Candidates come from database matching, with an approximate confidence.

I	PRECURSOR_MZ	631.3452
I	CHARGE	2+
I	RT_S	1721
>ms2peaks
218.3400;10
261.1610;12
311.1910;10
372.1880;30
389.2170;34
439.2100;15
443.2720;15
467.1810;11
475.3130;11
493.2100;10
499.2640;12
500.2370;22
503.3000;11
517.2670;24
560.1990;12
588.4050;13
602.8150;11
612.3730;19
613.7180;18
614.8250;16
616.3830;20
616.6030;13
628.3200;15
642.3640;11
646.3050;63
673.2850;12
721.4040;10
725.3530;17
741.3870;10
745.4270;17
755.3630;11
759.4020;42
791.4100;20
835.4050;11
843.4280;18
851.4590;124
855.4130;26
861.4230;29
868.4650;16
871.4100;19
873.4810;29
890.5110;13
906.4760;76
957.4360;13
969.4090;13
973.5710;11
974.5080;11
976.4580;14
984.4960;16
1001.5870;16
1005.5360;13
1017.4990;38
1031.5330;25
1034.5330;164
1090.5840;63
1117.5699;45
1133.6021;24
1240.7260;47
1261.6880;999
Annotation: 389.22: y3+ +QNK; 517.27: y4+ +Q; 759.40: y6+ +LE; 906.48: y7+ +F; 1034.53: y8+ +Q; 1133.60: y9+ +V; 503.30: b4+; 616.38: b5+ +L; 745.43: b6+ +E; 873.48: b7+ +Q; 372.19: y3-NH3+; 499.26: y4-H2O+; 741.39: y6-H2O+; 1017.50: y8-NH3+; 1261.69: prec+
Assignment: KVQFLEQQNK
Confidence: confident, 99%
Precursor mass error: -5.4 ppm
Share of listed intensity explained: 62%
Protein's organism: Homo sapiens
Neutral mass: 1260.676 Da

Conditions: Sample origin: Homo sapiens. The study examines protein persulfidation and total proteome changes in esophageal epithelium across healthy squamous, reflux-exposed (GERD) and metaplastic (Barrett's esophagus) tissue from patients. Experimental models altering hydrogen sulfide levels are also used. Cleaved with trypsin. MS used: timsTOF Pro 2.